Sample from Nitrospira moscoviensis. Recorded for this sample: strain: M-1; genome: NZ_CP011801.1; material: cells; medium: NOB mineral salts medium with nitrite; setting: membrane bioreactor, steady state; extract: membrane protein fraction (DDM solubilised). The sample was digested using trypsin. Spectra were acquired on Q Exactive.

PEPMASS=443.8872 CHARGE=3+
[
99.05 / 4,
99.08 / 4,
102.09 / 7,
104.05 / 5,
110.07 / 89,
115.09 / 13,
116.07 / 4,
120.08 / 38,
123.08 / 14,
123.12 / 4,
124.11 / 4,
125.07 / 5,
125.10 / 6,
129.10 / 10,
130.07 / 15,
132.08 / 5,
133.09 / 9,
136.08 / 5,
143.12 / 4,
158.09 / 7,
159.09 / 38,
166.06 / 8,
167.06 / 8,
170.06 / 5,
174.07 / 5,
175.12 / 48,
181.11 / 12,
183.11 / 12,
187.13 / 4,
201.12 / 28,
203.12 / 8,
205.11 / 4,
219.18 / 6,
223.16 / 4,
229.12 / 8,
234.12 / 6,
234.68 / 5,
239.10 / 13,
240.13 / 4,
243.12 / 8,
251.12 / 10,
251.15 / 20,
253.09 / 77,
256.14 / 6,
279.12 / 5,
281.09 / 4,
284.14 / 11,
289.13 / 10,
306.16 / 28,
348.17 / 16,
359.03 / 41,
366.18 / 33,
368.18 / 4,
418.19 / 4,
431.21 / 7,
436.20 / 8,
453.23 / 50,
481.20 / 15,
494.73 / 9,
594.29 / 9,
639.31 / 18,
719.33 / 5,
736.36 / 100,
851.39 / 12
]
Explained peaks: 104.05: immonium M, 110.07: immonium H, 120.08: immonium F, 158.09: y1-NH3, 159.09: immonium W, 175.12: y1, 201.12: a2, 223.16: int IH-CO, 229.12: b2, 240.13: b4++, 251.12: int FM-CO, 251.15: int IH, 253.09: int HD, 256.14: int PW-CO, 279.12: int FM, 284.14: int PW, 289.13: y2-NH3, 306.16: y2, 366.18: int DIH, 431.21: int PWF, 436.20: y3-NH3, 453.23: y3, 481.20: int DIHD, 494.73: y7++, 594.29: b5, 639.31: y4, 736.36: y5, 851.39: y6
Match: LDIHDPWFMR (prob. 0.99)
PTMs: none
Molecular formula: C62H88N16O15S
Calculated mass: 1328.6336 Da
Mass error: +4.7 ppm
Backbone bonds with an ion: 8 of 9
Protein match: Putative TonB-dependent receptor (NITMOv2_0554, A0A0K2G7T3)
Residues: 213-222
Measured neutral mass: 1328.640 Da